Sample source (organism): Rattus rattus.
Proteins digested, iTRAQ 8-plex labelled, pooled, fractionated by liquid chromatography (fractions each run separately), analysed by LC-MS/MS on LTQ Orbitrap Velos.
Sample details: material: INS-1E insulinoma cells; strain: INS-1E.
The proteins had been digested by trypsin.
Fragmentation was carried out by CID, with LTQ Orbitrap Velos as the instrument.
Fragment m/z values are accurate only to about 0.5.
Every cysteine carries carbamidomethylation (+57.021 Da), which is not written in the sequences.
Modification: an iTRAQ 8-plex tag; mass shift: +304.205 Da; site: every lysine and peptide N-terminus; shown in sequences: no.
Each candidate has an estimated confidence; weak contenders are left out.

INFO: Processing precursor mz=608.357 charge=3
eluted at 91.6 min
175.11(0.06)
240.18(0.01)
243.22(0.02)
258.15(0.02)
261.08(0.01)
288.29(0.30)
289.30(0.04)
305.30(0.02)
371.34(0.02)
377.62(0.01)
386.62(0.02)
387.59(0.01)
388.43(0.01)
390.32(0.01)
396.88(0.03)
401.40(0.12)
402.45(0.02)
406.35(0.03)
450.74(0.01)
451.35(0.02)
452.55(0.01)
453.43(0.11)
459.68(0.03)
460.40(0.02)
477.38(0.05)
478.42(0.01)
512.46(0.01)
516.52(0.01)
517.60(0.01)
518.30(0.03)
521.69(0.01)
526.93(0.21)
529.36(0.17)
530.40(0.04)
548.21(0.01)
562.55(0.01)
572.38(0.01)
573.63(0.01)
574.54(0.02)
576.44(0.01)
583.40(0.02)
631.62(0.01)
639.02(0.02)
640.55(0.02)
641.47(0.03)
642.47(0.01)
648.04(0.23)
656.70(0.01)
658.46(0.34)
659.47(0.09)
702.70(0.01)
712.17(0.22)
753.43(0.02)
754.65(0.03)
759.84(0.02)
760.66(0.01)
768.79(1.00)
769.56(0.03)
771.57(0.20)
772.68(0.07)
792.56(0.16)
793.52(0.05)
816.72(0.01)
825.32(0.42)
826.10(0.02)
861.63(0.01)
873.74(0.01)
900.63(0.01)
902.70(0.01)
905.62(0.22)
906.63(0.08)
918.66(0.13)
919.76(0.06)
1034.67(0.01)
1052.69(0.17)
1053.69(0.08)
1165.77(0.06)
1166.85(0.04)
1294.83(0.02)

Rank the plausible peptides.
{"TALSDLFLEQLLR": "near certain, 99%"}

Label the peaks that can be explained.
{"768.79": "b11 2+", "825.32": "b12 2+", "658.46": "y5", "288.29": "y2", "648.04": "b9 2+", "712.17": "b10 2+", "905.62": "b6", "526.93": "b7 2+", "771.57": "y6", "1052.69": "b7", "529.36": "y4", "792.56": "b5", "918.66": "y7", "401.40": "y3", "453.43": "b6 2+", "1053.69": "b7 13C", "906.63": "b6 13C", "772.68": "y6 13C", "1165.77": "b8", "919.76": "y7 13C", "175.11": "y1", "477.38": "b2", "793.52": "b5 13C", "530.40": "y4 13C", "1166.85": "b8 13C", "641.47": "y5-NH3", "406.35": "b1", "583.40": "b8 2+", "639.02": "b9-H2O 2+", "386.62": "y6 2+", "1294.83": "b9", "402.45": "y3 13C", "478.42": "b2 13C", "642.47": "y5-NH3 13C"}

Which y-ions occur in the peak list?
y1, y2, y3, y4, y5, y6 and y7.

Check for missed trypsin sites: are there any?
Missed cleavages: none.

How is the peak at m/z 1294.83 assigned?
It is b9 at m/z 1294.83: the first 9 residues (TALSDLFLE), charge 1+.